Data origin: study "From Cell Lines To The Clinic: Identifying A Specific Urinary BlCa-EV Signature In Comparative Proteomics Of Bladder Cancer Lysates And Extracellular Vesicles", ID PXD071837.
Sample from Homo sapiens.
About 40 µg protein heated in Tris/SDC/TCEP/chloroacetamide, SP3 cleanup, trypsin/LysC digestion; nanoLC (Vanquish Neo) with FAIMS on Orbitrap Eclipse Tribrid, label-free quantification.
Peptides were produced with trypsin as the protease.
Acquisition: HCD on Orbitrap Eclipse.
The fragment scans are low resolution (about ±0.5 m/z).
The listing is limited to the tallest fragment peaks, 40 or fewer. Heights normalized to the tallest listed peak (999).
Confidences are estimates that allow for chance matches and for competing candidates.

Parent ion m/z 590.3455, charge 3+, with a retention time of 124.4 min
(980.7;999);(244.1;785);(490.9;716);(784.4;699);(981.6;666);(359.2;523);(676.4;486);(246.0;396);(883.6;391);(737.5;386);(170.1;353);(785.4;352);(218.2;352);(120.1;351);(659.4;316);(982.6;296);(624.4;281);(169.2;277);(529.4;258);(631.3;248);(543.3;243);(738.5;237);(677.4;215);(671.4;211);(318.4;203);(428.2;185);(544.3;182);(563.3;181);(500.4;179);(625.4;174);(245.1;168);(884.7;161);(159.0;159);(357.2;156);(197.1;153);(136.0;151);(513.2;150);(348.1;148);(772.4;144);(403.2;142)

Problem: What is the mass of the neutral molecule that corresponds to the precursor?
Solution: The calculation (m/z − 1.00728) × 3 returns 1768.015 Da.

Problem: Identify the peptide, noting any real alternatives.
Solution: NMILGFLPVLQWLPK
How sure: secure

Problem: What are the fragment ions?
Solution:
y2 +PK 244.1
y3 +L 357.2
y4 +W 543.3
y5 +Q 671.4
y6 +L 784.4
y7 +V 883.6
y8 +P 980.7
y8 2+ 490.9
b2 +NM 246.0
b3 +I 359.2
b5 +LG 529.4
b6 +F 676.4
a2 218.2
immonium F 120.1
immonium W 159.0
b6 iso1 677.4
y6 iso1 785.4
y7 iso1 884.7
y8 iso1 981.6

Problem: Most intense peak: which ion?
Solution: That peak, m/z 980.7, is y8: the last 8 residues (PVLQWLPK), charge 1+.

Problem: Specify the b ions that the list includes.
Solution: b2, b3, b5 and b6.

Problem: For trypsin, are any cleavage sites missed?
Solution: No site was missed.

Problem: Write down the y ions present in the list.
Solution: y2, y3, y4, y5, y6, y7 and y8.